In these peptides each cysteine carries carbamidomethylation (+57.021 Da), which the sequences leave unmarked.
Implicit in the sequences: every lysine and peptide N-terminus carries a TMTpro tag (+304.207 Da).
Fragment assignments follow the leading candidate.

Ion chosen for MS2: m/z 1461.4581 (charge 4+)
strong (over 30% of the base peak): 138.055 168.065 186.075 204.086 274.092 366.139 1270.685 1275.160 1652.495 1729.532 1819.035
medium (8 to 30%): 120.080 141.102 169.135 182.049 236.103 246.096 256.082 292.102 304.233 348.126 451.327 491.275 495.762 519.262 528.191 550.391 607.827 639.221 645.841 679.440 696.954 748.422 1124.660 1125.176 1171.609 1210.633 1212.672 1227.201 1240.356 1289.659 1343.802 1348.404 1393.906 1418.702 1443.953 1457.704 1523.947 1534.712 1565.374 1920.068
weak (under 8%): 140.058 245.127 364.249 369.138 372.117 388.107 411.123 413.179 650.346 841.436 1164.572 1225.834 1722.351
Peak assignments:
* 138.055 = HexNAc fragment oxonium
* 168.065 = HexNAc-2H2O oxonium
* 186.075 = HexNAc-H2O oxonium
* 204.086 = HexNAc oxonium
* 274.092 = NeuAc-H2O oxonium
* 292.102 = NeuAc oxonium
* 366.139 = HexHexNAc oxonium
* 451.327 = y1
* 491.275 = b2
* 528.191 = Hex2HexNAc oxonium
* 550.391 = y2
* 679.440 = y3
* 696.954 = y7^2+
* 748.422 = b5
* 1212.672 = Y0^3+
* 1289.659 = b10
* 1418.702 = b11
* 1920.068 = Y1^2+
Best hit: ADGTVNQIEGEATPVN[+2204.7724]LTEPAKLEVK via the M+2 peak
Match probability: 90%
Modified residues: an N-glycan of composition HexNAc4Hex5NeuAc2 on N16
Calculated monoisotopic mass: 5839.7964 Da
Species: Homo sapiens
Neutral mass: 5841.803 Da (M+2 peak)
Residues the ladder does not order: A1-D2, G3-V5, N6-G10, A12-E19, P20-L23

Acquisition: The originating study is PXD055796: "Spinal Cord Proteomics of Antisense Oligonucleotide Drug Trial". In terms of species, the sample is from Homo sapiens. Recorded for this sample: run type: fraction series; material: spinal cord tissue; extract: high-pH reversed-phase peptide fraction; fraction: 60. Proteins were subjected to digestion with trypsin. Run on Orbitrap Astral, fragmented with HCD.